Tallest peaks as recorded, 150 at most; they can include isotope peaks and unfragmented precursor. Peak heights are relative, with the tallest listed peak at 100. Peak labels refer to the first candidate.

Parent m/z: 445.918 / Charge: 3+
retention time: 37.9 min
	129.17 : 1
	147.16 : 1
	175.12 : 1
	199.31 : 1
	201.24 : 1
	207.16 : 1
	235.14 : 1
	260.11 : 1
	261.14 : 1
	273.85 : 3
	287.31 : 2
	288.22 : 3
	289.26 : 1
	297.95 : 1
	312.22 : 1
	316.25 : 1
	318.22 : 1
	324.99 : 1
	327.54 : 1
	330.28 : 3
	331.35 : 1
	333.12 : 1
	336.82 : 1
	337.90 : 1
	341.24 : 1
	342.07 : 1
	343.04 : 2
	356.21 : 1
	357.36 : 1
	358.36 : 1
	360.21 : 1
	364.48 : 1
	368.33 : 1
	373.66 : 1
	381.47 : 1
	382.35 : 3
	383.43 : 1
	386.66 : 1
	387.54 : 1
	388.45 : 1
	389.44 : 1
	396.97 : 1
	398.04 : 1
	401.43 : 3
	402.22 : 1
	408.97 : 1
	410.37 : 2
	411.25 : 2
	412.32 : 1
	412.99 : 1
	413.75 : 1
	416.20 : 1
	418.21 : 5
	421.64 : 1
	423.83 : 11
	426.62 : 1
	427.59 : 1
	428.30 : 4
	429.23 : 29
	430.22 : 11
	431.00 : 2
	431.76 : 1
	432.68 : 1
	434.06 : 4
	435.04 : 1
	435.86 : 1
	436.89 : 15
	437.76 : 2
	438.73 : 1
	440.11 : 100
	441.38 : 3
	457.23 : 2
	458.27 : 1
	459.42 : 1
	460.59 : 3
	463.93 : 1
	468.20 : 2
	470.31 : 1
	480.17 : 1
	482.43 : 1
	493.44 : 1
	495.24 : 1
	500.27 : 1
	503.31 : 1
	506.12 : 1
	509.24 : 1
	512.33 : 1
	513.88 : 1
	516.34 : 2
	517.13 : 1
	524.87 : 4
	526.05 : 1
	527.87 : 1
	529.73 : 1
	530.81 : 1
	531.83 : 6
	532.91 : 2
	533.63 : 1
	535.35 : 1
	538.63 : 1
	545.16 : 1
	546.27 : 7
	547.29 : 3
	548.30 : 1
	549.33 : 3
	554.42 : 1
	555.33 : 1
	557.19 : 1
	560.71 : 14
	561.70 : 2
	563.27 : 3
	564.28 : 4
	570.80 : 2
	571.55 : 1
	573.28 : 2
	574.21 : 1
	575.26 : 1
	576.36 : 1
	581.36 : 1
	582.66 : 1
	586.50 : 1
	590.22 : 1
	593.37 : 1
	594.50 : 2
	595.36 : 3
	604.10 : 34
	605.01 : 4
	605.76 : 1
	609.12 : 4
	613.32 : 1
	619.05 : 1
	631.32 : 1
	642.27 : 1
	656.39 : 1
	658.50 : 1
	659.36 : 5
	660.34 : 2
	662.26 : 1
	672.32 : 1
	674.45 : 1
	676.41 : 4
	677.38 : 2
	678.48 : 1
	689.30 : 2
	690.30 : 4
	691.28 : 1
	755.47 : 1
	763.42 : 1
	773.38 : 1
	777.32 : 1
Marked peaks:
m/z 288.22: y(2) +LR
m/z 401.43: y(3) +L
m/z 573.28: y(5) +DG
m/z 604.10: y(10)++
m/z 676.41: b(5)
m/z 468.20: b(8)++ +SDG
m/z 524.87: b(9)++ +L
m/z 574.21: y(5) iso1
m/z 677.38: b(5) iso1
Interpretation: KLN(+0.98)RYSDGLLR (favoured, 75%)

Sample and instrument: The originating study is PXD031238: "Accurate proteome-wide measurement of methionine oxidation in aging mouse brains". The sample comes from Mus musculus. Sample details: strain: C57BL/6; material: brain cortex. Enzyme: trypsin. These are CID spectra acquired on Orbitrap Fusion Lumos. Low-resolution MS/MS; allow 0.5 m/z on fragment masses.